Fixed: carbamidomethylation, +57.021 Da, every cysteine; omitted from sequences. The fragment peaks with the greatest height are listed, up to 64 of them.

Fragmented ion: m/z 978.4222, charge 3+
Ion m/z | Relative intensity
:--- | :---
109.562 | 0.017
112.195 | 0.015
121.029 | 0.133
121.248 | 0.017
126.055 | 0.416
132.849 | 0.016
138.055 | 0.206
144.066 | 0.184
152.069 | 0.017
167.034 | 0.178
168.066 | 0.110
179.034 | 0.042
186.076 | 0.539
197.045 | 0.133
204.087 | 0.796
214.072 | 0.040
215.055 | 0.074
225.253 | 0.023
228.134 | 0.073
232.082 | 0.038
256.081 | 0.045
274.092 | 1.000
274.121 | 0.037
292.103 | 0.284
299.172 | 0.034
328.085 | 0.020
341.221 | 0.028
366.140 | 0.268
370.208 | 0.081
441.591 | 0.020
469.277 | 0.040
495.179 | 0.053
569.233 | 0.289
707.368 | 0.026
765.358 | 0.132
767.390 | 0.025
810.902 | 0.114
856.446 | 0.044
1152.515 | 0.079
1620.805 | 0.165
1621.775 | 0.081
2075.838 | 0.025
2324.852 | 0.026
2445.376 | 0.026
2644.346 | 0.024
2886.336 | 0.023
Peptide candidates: no confident match
Precursor neutral mass: 2932.245 Da

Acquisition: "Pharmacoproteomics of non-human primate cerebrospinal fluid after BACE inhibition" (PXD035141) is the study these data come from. Biological source: Macaca mulatta. The sample: material: cerebrospinal fluid. The proteins were cleaved with trypsin. MS2 spectra: HCD, acquired on Q Exactive.